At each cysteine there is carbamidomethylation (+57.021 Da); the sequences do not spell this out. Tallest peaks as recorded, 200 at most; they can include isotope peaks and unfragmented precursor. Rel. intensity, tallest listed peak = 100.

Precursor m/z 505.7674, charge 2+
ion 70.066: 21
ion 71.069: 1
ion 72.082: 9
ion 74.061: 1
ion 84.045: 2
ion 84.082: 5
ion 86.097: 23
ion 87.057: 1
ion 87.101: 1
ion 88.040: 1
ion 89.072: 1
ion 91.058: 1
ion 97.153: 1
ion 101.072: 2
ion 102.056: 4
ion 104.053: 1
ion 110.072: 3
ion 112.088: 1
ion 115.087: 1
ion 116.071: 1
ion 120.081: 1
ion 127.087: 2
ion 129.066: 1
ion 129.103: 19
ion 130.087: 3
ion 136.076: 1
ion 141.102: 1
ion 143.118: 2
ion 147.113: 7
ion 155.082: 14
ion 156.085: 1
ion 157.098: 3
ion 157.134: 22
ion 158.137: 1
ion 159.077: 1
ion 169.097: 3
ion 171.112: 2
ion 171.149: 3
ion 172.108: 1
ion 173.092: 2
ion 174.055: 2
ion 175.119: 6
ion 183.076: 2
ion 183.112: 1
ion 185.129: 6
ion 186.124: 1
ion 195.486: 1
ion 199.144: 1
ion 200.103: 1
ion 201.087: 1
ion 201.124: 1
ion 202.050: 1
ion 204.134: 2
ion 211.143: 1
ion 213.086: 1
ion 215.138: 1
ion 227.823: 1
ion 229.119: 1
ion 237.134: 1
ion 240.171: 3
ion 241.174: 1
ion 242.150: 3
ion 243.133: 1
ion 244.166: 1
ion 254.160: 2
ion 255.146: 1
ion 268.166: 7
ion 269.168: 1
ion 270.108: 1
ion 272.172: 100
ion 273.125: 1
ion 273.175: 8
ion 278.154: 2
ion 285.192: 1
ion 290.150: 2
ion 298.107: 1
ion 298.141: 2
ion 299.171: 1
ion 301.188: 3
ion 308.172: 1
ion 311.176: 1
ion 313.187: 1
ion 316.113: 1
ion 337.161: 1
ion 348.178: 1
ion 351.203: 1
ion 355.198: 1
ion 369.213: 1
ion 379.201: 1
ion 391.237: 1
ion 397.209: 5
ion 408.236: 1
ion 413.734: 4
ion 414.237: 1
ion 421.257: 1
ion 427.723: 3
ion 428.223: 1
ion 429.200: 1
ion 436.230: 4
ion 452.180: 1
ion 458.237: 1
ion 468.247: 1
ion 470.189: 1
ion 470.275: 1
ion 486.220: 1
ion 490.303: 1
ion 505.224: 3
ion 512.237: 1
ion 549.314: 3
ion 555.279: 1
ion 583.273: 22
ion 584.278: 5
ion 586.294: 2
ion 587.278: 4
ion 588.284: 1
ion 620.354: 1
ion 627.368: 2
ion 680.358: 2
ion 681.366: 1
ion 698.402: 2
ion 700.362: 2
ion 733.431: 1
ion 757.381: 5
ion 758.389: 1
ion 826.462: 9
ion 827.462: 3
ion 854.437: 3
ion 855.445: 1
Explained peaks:
ion	m/z
imm P	70.066
imm P M+1	71.069
imm V	72.082
imm E-H2O	84.045
imm L/I	86.097
imm L/I M+1	87.101
imm D	88.040
imm E	102.056
imm R-NH3	112.088
internal PG-CO	127.087
a2	129.103
internal GI-CO	143.118
internal PG	155.082
internal PG M+1	156.085
b2	157.098
internal GI	171.112
internal EA-CO	173.092
y1	175.119
internal EA-H2O	183.076
internal EA	201.087
internal DP	213.086
internal IE-CO	215.138
internal IE	243.133
y2-H2O	254.160
y2-NH3	255.146
internal PGI	268.166
internal PGI M+1	269.168
y2	272.172
y2 M+1	273.175
internal EAD	316.113
internal PGIE	397.209
y8 2+	427.723
y8 2+ M+1	428.223
internal IEAD	429.200
y4	458.237
y9-H2O 2+	468.247
internal PGIEAD	583.273
internal PGIEAD M+1	584.278
y5	587.278
y5 M+1	588.284
y6	700.362
y7	757.381
y7 M+1	758.389
y8	854.437
y8 M+1	855.445
Suggested sequence: GVPGIEADPR (very strong, 99%)
Elemental formula: C43H71N13O15 | Bonds covered: 7 of 9 | Protein: coproporphyrinogen oxidase (Pden_1752, A1B2V5) | Protein's organism: Paracoccus denitrificans | Precursor neutral mass: 1009.520 Da | Order taken from the database: G1-V2, A7-D8
Another precursor seems to contribute: ALGAAHVLMK/2 at m/z 505.79, with y1 147.113, b2 185.129, b3 242.150, y2 278.154, b4 313.187, y3 391.237, y4 490.303, b7 620.354, y5 627.368, y6 698.402, y8 826.462

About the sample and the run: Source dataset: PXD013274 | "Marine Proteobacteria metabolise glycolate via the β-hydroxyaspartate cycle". The analysed material came from Paracoccus denitrificans PD1222. Proteins were cut into peptides with trypsin. Which instrument? Q Exactive.